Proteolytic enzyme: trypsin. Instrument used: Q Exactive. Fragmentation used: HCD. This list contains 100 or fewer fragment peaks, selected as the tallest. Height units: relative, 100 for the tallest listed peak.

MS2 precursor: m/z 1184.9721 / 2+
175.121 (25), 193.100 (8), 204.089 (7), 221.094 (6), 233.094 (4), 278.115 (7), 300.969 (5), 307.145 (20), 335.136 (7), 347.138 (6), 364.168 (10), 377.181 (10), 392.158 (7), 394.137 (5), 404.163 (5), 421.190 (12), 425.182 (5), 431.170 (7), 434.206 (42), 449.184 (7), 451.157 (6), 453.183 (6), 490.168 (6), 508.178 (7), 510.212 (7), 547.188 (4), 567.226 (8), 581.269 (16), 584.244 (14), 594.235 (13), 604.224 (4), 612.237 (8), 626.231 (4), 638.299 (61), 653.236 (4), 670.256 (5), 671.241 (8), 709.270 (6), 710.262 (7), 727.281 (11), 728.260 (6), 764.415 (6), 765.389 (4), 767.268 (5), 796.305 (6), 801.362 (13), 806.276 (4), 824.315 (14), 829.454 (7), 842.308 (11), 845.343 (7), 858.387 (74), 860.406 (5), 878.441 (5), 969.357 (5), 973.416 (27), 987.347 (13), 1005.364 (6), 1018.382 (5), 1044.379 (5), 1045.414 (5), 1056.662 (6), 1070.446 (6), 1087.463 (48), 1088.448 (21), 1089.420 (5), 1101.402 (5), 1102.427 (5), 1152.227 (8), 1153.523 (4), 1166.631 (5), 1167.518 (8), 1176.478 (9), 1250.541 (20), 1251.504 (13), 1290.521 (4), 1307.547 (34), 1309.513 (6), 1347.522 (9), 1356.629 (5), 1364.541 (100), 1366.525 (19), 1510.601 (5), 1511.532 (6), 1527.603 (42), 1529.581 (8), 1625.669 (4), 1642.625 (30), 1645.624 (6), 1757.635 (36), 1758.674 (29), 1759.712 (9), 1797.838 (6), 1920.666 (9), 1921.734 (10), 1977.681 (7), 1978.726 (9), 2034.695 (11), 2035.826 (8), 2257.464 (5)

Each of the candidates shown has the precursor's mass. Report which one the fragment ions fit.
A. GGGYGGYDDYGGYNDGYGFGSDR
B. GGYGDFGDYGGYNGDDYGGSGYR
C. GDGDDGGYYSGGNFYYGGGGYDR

Answer: A, GGGYGGYDDYGGYNDGYGFGSDR. Matching b and y ions: 22 for A, 3 for B and 2 for C.

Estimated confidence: high
Explained peaks: 175.121 -> y1; 193.100 -> int(GY-CO); 221.094 -> int(GY); 278.115 -> int(YN); 307.145 -> a4; 335.136 -> b4; 364.168 -> a5; 377.181 -> y3; 392.158 -> b5; 421.190 -> a6; 431.170 -> b6-H2O; 434.206 -> y4; 449.184 -> b6; 581.269 -> y5; 594.235 -> b7-H2O; 612.237 -> b7; 638.299 -> y6; 709.270 -> b8-H2O; 727.281 -> b8; 801.362 -> y7; 842.308 -> b9; 858.387 -> y8; 973.416 -> y9; 987.347 -> b10-H2O; 1005.364 -> b10; 1044.379 -> b11-H2O; 1070.446 -> y10-NH3; 1087.463 -> y10; 1101.402 -> b12-H2O; 1250.541 -> y11; 1290.521 -> y12-NH3; 1307.547 -> y12; 1347.522 -> y13-NH3; 1364.541 -> y13; 1510.601 -> y14-NH3; 1511.532 -> b15; 1527.603 -> y14; 1642.625 -> y15; 1757.635 -> y16